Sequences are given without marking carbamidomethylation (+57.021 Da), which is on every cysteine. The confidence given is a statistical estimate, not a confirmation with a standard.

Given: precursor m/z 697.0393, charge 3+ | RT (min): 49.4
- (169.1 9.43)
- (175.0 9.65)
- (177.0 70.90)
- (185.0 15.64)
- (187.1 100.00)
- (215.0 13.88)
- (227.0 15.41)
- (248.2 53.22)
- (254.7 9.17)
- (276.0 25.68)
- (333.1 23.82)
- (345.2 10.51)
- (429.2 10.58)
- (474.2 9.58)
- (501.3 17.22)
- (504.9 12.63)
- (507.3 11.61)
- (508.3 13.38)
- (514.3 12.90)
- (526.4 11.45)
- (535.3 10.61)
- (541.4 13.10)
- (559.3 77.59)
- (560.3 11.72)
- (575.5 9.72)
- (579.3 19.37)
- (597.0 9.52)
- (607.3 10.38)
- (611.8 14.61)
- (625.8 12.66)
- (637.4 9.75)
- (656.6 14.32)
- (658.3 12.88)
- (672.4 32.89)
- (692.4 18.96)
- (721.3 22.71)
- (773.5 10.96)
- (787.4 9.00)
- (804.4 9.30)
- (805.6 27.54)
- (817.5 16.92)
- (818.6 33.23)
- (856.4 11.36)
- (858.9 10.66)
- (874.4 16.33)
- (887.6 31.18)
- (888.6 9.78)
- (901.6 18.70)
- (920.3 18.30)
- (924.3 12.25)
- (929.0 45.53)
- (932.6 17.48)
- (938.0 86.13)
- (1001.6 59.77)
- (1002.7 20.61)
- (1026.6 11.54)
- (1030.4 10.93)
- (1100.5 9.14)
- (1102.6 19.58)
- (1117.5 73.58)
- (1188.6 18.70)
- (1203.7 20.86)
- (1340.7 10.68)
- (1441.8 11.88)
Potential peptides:
  TITGFQTHTTPVLLAHGER[Label:13C(6)15N(4)] (confidence 0.99)
Modified residues: a heavy SILAC label on R19
Molecular formula: C86[13C]6H147N23[15N]4O28
Precursor mass error: -1.5 ppm
Matched intensity: 40%
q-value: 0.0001
Protein: 26S proteasome non-ATPase regulatory subunit 2 (PSMD2, Q13200)
Neutral mass: 2088.096 Da
Stretches of unproven order: T1-I2, F5-Q6, P11-V12, H16-E18
Fragment assignments: y1 (185.0), a2 (187.1), b2 (215.0), y4^2 (254.7), y9^2 (501.3), y4 (508.3), y5 (579.3), y17^3 (625.8), y6 (692.4), y7 (805.6), y15^2 (858.9), y16^2 (887.6), y17-18^2 (929.0), y17^2 (938.0), y9 (1001.6), y9 iso1 (1002.7), y10 (1102.6), y11 (1203.7), y12 (1340.7), y13 (1441.8)

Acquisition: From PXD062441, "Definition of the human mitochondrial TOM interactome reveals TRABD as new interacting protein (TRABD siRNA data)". The sample was sourced from Homo sapiens. The sample: strain: HEK293 Flp-In T-REx; material: whole cell lysate; medium: SILAC DMEM high glucose with 10% dialyzed FBS; time: 72 h after siRNA transfection; silac mix: TRABD siRNA versus non-targeting siRNA. Proteolytic enzyme: trypsin. The mass spectrometer used was Orbitrap Ascend, with HCD as the fragmentation method. Fragment masses are of low resolution, good to about 0.5 m/z.